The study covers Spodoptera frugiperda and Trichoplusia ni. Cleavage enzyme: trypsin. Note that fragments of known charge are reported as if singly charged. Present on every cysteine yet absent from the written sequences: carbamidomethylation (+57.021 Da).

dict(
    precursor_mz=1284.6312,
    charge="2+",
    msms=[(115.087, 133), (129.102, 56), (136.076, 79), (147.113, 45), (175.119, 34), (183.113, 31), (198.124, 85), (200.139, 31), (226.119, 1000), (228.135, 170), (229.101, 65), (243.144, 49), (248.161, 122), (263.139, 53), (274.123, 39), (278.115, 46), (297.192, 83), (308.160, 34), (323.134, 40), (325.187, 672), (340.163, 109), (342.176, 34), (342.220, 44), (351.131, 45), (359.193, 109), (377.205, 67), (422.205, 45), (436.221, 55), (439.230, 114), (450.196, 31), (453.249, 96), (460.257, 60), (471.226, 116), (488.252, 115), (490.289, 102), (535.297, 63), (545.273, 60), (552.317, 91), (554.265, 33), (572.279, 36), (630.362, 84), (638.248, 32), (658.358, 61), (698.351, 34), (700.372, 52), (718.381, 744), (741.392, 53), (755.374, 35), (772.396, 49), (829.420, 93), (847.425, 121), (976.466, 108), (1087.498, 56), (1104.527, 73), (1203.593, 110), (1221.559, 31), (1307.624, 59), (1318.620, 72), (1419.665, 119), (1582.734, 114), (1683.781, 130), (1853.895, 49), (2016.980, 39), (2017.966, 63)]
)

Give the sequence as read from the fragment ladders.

Taking the precursor at m/z 1284.6312 with its charge of 2+, we get a neutral mass of 2567.248 Da.

The y series goes from the C-terminus, and its starting value is water plus a proton (19.018):
y1 147.113: +128.095 = K
y2 248.161: +101.048 = T
y3 377.205: +129.044 = E
y4 490.289: +113.084 = L/I
y6 718.381: +228.092 = a gap that may be D + L/I, or E + V, or M + P, or N + N (this step gives no order)
y7 847.425: +129.044 = E
y8 976.466: +129.041 = E
y9 1104.527: +128.061 = Q
y10 1203.593: +99.066 = V
y11 1318.620: +115.027 = D
y12 1419.665: +101.045 = T
y13 1582.734: +163.069 = Y
y14 1683.781: +101.047 = T
y16 1853.895: +170.114 = a gap that may be A + V, or G + L/I (this step gives no order)
From the final y ion to the whole peptide (MH+): 714.36 = a gap of unknown composition

b ions, from the N-terminus, starting at a proton (1.007):
b2 228.135: +227.128 = a gap that may be A + R, or L/I + N, or Q + V (this step gives no order)
b3 325.187: +97.052 = P
b4 453.249: +128.062 = Q
b5 552.317: +99.068 = V
b7 772.396: +220.079 = a gap that may be G + Y (this step gives no order)

b 552.317 plus y 1853.895 differs from the neutral mass plus two protons by 163.05 = Y
b 772.396 plus y 1853.895 differs from the neutral mass plus two protons by 57.03 = G
b 772.396 plus y 1683.781 differs from the neutral mass plus two protons by 113.09 = L/I

Sequence with mass gaps: <227.128>PQVYGLTYTDVQEE<228.092>LETK. L = Leu or Ile.

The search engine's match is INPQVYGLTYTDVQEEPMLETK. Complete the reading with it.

The gap of 227.128 is IN, calculated 227.127.
The gap of 228.092 is PM, calculated 228.093.
Calculated mass 2567.247 Da; observed 2567.248 Da.

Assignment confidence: 0.99
Matched peaks: 129.102 y1-H2O; 136.076 Y immonium; 147.113 y1; 198.124 internal PQ-CO; 200.139 a2; 226.119 internal PQ; 228.135 b2; 229.101 internal PM; 248.161 y2; 263.139 internal VY; 297.192 a3; 308.160 b3-NH3; 325.187 b3; 340.163 internal NPQ; 359.193 y3-H2O; 377.205 y3; 436.221 b4-NH3; 439.230 internal NPQV; 453.249 b4; 471.226 internal EPML; 488.252 internal PQVY; 490.289 y4; 545.273 internal PQVYG; 552.317 b5; 572.279 internal PMLET; 658.358 internal PQVYGL; 698.351 b6-NH3; 700.372 y6-H2O; 718.381 y6; 755.374 b7-NH3; 772.396 b7; 829.420 y7-H2O; 847.425 y7; 976.466 y8; 1087.498 y9-NH3; 1104.527 y9; 1203.593 y10; 1318.620 y11; 1419.665 y12; 1582.734 y13; 1683.781 y14; 1853.895 y16